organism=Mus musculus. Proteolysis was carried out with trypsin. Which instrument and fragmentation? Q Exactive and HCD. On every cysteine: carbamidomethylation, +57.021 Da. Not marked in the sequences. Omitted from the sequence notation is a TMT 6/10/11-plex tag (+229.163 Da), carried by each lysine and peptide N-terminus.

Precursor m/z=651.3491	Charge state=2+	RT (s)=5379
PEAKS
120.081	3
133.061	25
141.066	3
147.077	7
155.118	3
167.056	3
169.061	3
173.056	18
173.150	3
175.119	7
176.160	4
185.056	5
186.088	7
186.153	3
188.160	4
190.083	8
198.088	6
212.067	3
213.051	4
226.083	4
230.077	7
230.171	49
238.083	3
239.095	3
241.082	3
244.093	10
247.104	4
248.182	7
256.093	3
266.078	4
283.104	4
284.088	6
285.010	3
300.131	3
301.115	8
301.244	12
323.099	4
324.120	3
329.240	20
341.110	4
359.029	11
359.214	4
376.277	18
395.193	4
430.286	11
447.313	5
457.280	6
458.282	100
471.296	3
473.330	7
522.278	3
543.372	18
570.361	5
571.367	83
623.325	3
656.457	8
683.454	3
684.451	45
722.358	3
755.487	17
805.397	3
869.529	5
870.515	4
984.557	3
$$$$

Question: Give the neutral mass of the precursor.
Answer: (m/z − 1.00728) × 2 = 1300.684 Da.

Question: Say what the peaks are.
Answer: 133.061 is y1 +N | 190.083 is y2 +G | 329.240 is b1 +V | 458.282 is b2 +E | 571.367 is b3 +I | 684.451 is b4 +I | 755.487 is b5 +A | 869.529 is b6 +N | 984.557 is b7 +D | 173.056 is y2-NH3 | 300.131 is y3-H2O | 301.115 is y3-NH3 | 301.244 is a1 | 430.286 is a2 | 543.372 is a3 | 656.457 is a4 | 186.088 is internal AN | 230.077 is internal ND | 244.093 is internal DQ | 230.171 is intact tag

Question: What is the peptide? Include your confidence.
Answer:
1. VEIIANDQGN, probability 0.99

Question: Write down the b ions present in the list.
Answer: b1, b2, b3, b4, b5, b6 and b7.

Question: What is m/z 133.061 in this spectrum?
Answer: Peak m/z 133.061 -> y1: the last residue (N), charge 1+.